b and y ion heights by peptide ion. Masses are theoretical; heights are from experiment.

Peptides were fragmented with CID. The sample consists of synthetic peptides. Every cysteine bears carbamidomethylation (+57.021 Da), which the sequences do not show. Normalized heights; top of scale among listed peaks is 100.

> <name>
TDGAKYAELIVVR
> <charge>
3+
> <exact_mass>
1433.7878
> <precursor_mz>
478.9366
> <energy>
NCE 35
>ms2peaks
x = 175.119 height = 4 ion = y(1)+
x = 187.132 height = 1 ion = y(3)++
x = 217.082 height = 16 ion = b(2)+
x = 243.674 height = 19 ion = y(4)++
x = 274.103 height = 27 ion = b(3)+
x = 300.216 height = 18 ion = y(5)++
x = 345.140 height = 5 ion = b(4)+
x = 354.172 height = 3 ion = b(7)++
x = 364.737 height = 1 ion = y(6)++
x = 373.256 height = 100 ion = y(3)+
x = 400.255 height = 2 ion = y(7)++
x = 418.693 height = 14 ion = b(8)++
x = 473.235 height = 19 ion = b(5)+
x = 486.340 height = 57 ion = y(4)+
x = 531.777 height = 44 ion = b(10)++
x = 545.835 height = 6 ion = y(9)++
x = 581.311 height = 19 ion = b(11)++
x = 599.424 height = 15 ion = y(5)+
x = 609.864 height = 97 ion = y(11)++
x = 630.845 height = 1 ion = b(12)++
x = 667.377 height = 8 ion = y(12)++
x = 707.336 height = 3 ion = b(7)+
x = 728.466 height = 3 ion = y(6)+
x = 836.378 height = 25 ion = b(8)+
x = 949.463 height = 29 ion = b(9)+
x = 1062.547 height = 2 ion = b(10)+

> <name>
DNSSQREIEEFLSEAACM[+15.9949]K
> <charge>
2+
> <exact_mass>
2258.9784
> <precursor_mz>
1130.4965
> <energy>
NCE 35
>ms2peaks
x = 454.179 height = 4 ion = y(3)+
x = 525.216 height = 4 ion = y(4)+
x = 532.200 height = 8 ion = b(5)+
x = 596.253 height = 8 ion = y(5)+
x = 812.328 height = 12 ion = y(7)+
x = 817.344 height = 4 ion = b(7)+
x = 925.412 height = 8 ion = y(8)+
x = 928.930 height = 4 ion = y(15)++
x = 930.428 height = 8 ion = b(8)+
x = 1015.962 height = 8 ion = y(17)++
x = 1059.470 height = 23 ion = b(9)+
x = 1072.983 height = 100 ion = y(18)++
x = 1188.513 height = 19 ion = b(10)+
x = 1201.523 height = 12 ion = y(10)+
x = 1330.565 height = 4 ion = y(11)+
x = 1335.581 height = 12 ion = b(11)+
x = 1448.665 height = 23 ion = b(12)+
x = 1535.697 height = 8 ion = b(13)+
x = 1664.740 height = 19 ion = b(14)+
x = 1735.777 height = 8 ion = b(15)+
x = 1806.814 height = 12 ion = b(16)+

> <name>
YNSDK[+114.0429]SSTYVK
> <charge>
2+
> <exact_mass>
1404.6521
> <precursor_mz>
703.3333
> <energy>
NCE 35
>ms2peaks
x = 246.181 height = 8 ion = y(2)+
x = 278.114 height = 22 ion = b(2)+
x = 365.146 height = 6 ion = b(3)+
x = 405.175 height = 7 ion = b(6)++
x = 409.245 height = 14 ion = y(3)+
x = 448.691 height = 2 ion = b(7)++
x = 463.751 height = 11 ion = y(7)++
x = 480.173 height = 13 ion = b(4)+
x = 499.215 height = 4 ion = b(8)++
x = 510.292 height = 14 ion = y(4)+
x = 521.264 height = 3 ion = y(8)++
x = 564.780 height = 62 ion = y(9)++
x = 580.746 height = 5 ion = b(9)++
x = 597.324 height = 32 ion = y(5)+
x = 621.802 height = 39 ion = y(10)++
x = 630.281 height = 8 ion = b(10)++
x = 684.356 height = 100 ion = y(6)+
x = 722.310 height = 21 ion = b(5)+
x = 809.342 height = 9 ion = b(6)+
x = 896.374 height = 4 ion = b(7)+
x = 926.494 height = 30 ion = y(7)+
x = 997.422 height = 9 ion = b(8)+
x = 1041.521 height = 31 ion = y(8)+
x = 1128.553 height = 74 ion = y(9)+
x = 1160.485 height = 8 ion = b(9)+
x = 1242.596 height = 7 ion = y(10)+
x = 1259.554 height = 29 ion = b(10)+

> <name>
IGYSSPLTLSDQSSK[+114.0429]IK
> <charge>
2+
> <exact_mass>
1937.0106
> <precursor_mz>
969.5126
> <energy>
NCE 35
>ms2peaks
x = 334.176 height = 1 ion = b(3)+
x = 421.208 height = 1 ion = b(4)+
x = 502.335 height = 6 ion = y(3)+
x = 503.762 height = 2 ion = y(8)++
x = 508.240 height = 5 ion = b(5)+
x = 560.304 height = 1 ion = y(9)++
x = 589.367 height = 10 ion = y(4)+
x = 605.293 height = 2 ion = b(6)+
x = 610.828 height = 2 ion = y(10)++
x = 667.370 height = 1 ion = y(11)++
x = 676.399 height = 15 ion = y(5)+
x = 715.896 height = 34 ion = y(12)++
x = 718.377 height = 5 ion = b(7)+
x = 759.412 height = 13 ion = y(13)++
x = 802.928 height = 11 ion = y(14)++
x = 804.457 height = 27 ion = y(6)+
x = 819.425 height = 6 ion = b(8)+
x = 884.460 height = 10 ion = y(15)++
x = 896.460 height = 10 ion = b(16)++
x = 912.971 height = 17 ion = y(16)++
x = 919.484 height = 25 ion = y(7)+
x = 932.509 height = 10 ion = b(9)+
x = 1006.516 height = 100 ion = y(8)+
x = 1019.541 height = 1 ion = b(10)+
x = 1119.600 height = 43 ion = y(9)+
x = 1134.568 height = 9 ion = b(11)+
x = 1220.648 height = 47 ion = y(10)+
x = 1262.626 height = 3 ion = b(12)+
x = 1333.732 height = 6 ion = y(11)+
x = 1349.658 height = 2 ion = b(13)+
x = 1430.785 height = 88 ion = y(12)+
x = 1436.690 height = 1 ion = b(14)+
x = 1517.817 height = 9 ion = y(13)+
x = 1604.849 height = 2 ion = y(14)+
x = 1678.828 height = 4 ion = b(15)+
x = 1791.912 height = 2 ion = b(16)+

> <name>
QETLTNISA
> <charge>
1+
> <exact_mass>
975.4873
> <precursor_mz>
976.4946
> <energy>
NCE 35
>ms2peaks
x = 472.240 height = 6 ion = b(4)+
x = 505.262 height = 9 ion = y(5)+
x = 573.288 height = 9 ion = b(5)+
x = 618.346 height = 6 ion = y(6)+
x = 687.331 height = 17 ion = b(6)+
x = 719.393 height = 14 ion = y(7)+
x = 800.415 height = 100 ion = b(7)+
x = 887.447 height = 54 ion = b(8)+

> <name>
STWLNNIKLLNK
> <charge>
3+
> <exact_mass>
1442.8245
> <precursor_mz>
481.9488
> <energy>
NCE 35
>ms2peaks
x = 147.113 height = 1 ion = y(1)+
x = 189.087 height = 7 ion = b(2)+
x = 244.166 height = 2 ion = y(4)++
x = 261.156 height = 6 ion = y(2)+
x = 364.755 height = 5 ion = y(6)++
x = 374.240 height = 5 ion = y(3)+
x = 375.166 height = 2 ion = b(3)+
x = 421.777 height = 6 ion = y(7)++
x = 487.324 height = 6 ion = y(4)+
x = 488.250 height = 2 ion = b(4)+
x = 535.803 height = 12 ion = b(9)++
x = 592.345 height = 2 ion = b(10)++
x = 602.293 height = 2 ion = b(5)+
x = 615.419 height = 2 ion = y(5)+
x = 628.380 height = 100 ion = y(10)++
x = 649.367 height = 1 ion = b(11)++
x = 678.904 height = 7 ion = y(11)++

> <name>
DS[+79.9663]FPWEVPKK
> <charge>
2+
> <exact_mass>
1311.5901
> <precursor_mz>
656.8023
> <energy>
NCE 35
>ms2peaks
x = 275.208 height = 2 ion = y(2)+
x = 283.033 height = 6 ion = b(2)+
x = 372.261 height = 58 ion = y(3)+
x = 393.729 height = 3 ion = y(6)++
x = 430.101 height = 11 ion = b(3)+
x = 442.255 height = 21 ion = y(7)++
x = 471.329 height = 34 ion = y(4)+
x = 515.790 height = 64 ion = y(8)++
x = 527.154 height = 8 ion = b(4)+
x = 583.750 height = 4 ion = b(9)++
x = 599.289 height = 100 ion = y(9)++
x = 600.372 height = 45 ion = y(5)+
x = 713.233 height = 4 ion = b(5)+
x = 786.451 height = 6 ion = y(6)+
x = 842.276 height = 9 ion = b(6)+
x = 883.504 height = 67 ion = y(7)+
x = 941.344 height = 7 ion = b(7)+
x = 1030.572 height = 6 ion = y(8)+
x = 1166.492 height = 5 ion = b(9)+

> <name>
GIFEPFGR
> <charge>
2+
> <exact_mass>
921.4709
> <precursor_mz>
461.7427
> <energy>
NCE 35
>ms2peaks
x = 171.113 height = 13 ion = b(2)+
x = 232.140 height = 2 ion = y(2)+
x = 238.634 height = 1 ion = y(4)++
x = 318.181 height = 13 ion = b(3)+
x = 376.690 height = 100 ion = y(6)++
x = 379.209 height = 1 ion = y(3)+
x = 447.224 height = 53 ion = b(4)+
x = 476.262 height = 86 ion = y(4)+
x = 605.304 height = 29 ion = y(5)+
x = 752.373 height = 66 ion = y(6)+